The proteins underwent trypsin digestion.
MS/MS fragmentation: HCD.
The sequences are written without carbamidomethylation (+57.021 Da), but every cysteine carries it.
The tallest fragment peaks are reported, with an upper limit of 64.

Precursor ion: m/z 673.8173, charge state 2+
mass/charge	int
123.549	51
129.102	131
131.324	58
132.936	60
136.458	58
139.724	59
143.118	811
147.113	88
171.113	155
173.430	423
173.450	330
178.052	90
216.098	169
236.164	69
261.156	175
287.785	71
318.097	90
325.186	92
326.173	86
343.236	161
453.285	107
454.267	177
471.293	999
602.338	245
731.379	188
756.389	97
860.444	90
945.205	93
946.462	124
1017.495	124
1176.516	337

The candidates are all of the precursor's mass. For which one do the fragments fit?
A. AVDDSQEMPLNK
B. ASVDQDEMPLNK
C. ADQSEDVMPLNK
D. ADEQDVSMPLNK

Choose A, AVDDSQEMPLNK. Series b and y, matched ions: 8 for A, 5 for B, 4 for C and 4 for D.

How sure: very high
Annotation: 129.102 is y1-18, 143.118 is a2, 147.113 is y1, 171.113 is b2, 216.098 is SQ internal, 261.156 is y2, 325.186 is PLN internal, 453.285 is y4-18, 454.267 is y4-17, 471.293 is y4, 602.338 is y5, 731.379 is y6, 946.462 is y8, 1176.516 is y10